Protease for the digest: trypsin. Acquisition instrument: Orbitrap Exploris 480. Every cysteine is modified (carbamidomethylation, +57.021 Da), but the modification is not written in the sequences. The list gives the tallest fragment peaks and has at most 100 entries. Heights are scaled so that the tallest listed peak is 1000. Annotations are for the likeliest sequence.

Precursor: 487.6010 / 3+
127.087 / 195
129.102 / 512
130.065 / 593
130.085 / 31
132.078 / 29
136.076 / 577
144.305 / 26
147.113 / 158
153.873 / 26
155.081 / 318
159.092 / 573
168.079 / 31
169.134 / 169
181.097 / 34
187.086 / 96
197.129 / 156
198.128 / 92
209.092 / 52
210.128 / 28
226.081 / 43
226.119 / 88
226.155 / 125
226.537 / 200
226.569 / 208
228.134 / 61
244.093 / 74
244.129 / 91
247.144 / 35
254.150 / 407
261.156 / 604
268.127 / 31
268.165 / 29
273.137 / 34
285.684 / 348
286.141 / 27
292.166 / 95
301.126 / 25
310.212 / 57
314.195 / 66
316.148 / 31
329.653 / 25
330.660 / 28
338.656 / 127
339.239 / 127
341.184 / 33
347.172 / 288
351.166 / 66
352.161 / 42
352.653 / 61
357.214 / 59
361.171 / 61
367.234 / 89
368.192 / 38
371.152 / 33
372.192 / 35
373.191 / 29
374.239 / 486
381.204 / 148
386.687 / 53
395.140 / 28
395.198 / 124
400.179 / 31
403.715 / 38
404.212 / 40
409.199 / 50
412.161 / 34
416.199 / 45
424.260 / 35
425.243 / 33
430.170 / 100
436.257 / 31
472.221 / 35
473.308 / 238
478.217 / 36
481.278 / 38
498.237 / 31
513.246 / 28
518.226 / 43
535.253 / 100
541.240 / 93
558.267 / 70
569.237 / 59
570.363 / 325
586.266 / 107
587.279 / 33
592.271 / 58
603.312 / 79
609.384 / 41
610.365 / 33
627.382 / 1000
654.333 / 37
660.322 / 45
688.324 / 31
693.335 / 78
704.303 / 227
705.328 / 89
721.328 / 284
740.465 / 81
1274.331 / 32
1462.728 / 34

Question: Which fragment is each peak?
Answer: 147.11 y1+, 261.16 y2+, 374.24 y3+, 473.31 y4+, 570.36 y5+, 285.68 y5++, 627.38 y6+, 314.20 y6++, 740.47 y7+, 292.17 b2+, 535.25 b4+, 268.13 b4++, 721.33 b5+, 361.17 b5++, 129.10 y1-H2O+, 130.09 y1-NH3+, 244.13 y2-NH3+, 357.21 y3-NH3+, 518.23 b4-NH3+, 704.30 b5-NH3+, 352.16 b5-H2O++, 352.65 b5-NH3++, 409.20 b6-NH3++, 693.34 a5+, 127.09 int. GP-CO, 155.08 int. GP, 169.13 int. PV-CO, 197.13 int. PV, 226.08 int. EN-H2O, 228.13 int. IN, 244.09 int. EN, 254.15 int. GPV, 268.17 int. LGP, 310.21 int. PVI, 367.23 int. LGPV, 412.16 int. ENW-H2O, 430.17 int. ENW, 558.27 int. KENW, 136.08 immonium Y, 159.09 immonium W

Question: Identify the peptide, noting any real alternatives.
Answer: YKENWLGPVINK, probability 0.99